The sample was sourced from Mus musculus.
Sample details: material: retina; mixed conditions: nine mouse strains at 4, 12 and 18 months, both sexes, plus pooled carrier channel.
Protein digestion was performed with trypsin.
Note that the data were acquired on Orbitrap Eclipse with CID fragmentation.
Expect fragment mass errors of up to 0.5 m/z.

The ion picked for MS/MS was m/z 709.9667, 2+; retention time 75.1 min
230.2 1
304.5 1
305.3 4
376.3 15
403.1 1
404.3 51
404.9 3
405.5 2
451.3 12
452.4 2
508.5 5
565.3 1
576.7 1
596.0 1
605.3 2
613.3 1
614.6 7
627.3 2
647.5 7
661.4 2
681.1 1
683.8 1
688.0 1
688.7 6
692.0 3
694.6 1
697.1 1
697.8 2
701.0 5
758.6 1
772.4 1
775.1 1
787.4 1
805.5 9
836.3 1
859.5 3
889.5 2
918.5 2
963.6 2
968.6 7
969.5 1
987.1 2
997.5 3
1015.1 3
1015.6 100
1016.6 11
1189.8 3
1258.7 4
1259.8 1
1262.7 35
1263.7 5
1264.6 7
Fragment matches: 451.3 y(1), 647.5 y(3), 805.5 y(5), 1015.6 y(7), 508.5 y(7)^2, 404.3 b(1), 614.6 b(3), 968.6 b(7), 997.5 y(7)-H2O, 376.3 a(1), 701.0 precursor-H2O^2, 452.4 y(1) M+1, 969.5 b(7) M+1, 1016.6 y(7) M+1
Top candidate: [TMTpro]-VPLTGPVK[TMTpro]
Probability correct: 0.98
Alternatives: none close
Modified residues: a TMTpro tag on the N-terminus and a TMTpro tag on K8
Formula: C54[13C]14H117N11[15N]4O16
Theoretical neutral mass: 1417.9154 Da
Intensity explained: 68%
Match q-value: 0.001
From protein: Sarcoplasmic/endoplasmic reticulum calcium ATPase 1 (Atp2a1, Q8R429)
Residues: 535-542
Organism: Mus musculus
Observed mass: 1417.919 Da
Order not shown by the fragments: P2-L3, T4-G5, P6-V7